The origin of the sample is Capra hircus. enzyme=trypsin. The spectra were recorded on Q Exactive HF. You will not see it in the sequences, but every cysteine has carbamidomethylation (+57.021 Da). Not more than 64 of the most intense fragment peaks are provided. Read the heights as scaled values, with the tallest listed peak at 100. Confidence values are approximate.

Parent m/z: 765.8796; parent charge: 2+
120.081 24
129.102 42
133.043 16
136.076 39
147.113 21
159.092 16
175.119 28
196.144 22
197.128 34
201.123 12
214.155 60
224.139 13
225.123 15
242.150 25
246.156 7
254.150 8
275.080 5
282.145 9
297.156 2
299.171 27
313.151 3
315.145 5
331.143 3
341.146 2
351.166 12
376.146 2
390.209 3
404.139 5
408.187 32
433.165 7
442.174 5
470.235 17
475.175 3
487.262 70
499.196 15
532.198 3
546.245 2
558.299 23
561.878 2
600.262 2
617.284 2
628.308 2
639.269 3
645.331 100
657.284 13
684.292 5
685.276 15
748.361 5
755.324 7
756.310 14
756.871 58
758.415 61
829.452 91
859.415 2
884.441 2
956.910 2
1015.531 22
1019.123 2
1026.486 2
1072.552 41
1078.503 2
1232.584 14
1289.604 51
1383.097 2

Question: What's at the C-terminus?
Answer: R, that is, arginine.

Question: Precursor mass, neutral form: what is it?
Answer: A neutral mass of 1529.745 Da follows from (m/z − 1.00728) × 2.

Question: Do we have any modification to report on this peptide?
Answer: No, none.

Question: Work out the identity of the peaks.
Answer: y1 175.119; y2 246.156; y4 390.209; y5 487.262; y6 558.299; y7 645.331; y8 758.415; y9 829.452; y10 1015.531; y11 1072.552; y12 1232.584; y13 1289.604; b2 242.150; b3 299.171; y5-NH3 470.235; y7-NH3 628.308; b2-H2O 224.139; b2-NH3 225.123; b3-NH3 282.145; b4-NH3 442.174; b5-NH3 499.196; b6-H2O 684.292; b6-NH3 685.276; b7-H2O 755.324; b7-NH3 756.310; b10-H2O 1026.486; a2 214.155; precursor-H2O 2+ 756.871; internal IS 201.123; internal GCG 275.080; internal SAPG 313.151; internal GWA 315.145; internal LGC 331.143; internal CGW 404.139; internal CGWA 475.175; immonium C(cam) 133.043; immonium W 159.092

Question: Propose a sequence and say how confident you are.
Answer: QLGCGWAISAPGSAR
Assignment confidence: 99%

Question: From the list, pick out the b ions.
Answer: b2 and b3.

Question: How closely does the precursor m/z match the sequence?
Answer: Theoretical m/z 765.8777; mass error +2.4 ppm.

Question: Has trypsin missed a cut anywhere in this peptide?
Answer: No, none.

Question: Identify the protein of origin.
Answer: Scavenger receptor cysteine-rich domain-containing protein DMBT1 (A0A452E6T8), residues 84 to 98 (not unique: other genes encoding it, 1).